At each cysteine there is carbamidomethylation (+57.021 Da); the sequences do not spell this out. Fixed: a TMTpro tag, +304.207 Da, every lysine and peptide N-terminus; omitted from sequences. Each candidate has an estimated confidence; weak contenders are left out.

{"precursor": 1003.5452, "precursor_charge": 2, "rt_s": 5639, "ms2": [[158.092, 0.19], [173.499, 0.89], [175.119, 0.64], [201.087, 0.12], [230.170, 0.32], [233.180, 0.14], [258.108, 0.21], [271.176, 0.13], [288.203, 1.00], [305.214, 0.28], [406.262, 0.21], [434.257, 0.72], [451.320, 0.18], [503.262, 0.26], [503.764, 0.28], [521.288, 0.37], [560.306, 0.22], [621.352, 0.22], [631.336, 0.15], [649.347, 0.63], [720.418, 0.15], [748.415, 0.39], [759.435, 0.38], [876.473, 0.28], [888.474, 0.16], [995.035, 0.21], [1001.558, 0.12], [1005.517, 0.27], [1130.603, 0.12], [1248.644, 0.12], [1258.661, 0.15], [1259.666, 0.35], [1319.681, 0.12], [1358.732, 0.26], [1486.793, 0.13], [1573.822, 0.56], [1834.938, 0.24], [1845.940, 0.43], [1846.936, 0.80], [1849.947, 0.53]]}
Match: ESQVQELEASLAELR
Estimated probability: 0.90
Modifications: only the fixed ones; Elemental formula: C79[13C]7H145N21[15N]2O31; Bond coverage: 10 of 14; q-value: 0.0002; Source protein: Golgin subfamily A member 2 (Golga2, Q62839); Protein positions: 429-443; Neutral mass: 2005.076 Da
Peaks accounted for: 288.203 is y2 | 434.257 is b1 | 175.119 is y1 | 649.347 is b3 | 748.415 is b4 | 759.435 is y7 | 521.288 is b2 | 305.214 is cleaved tag | 876.473 is b5 | 1005.517 is b6 | 621.352 is a3 | 258.108 is int QE | 406.262 is a1 | 158.092 is y1-17 | 888.474 is y8 | 720.418 is a4 | 631.336 is b3-18 | 1258.661 is y11 | 271.176 is y2-17 | 201.087 is int EA | 1130.603 is y10 | 1001.558 is y9

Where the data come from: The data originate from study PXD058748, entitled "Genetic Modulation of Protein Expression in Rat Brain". The sample derives from Rattus norvegicus. Sample conditions: material: whole brain. Proteins were proteolysed with trypsin. The peptide ions were fragmented by HCD; the mass spectrometer was Orbitrap Fusion.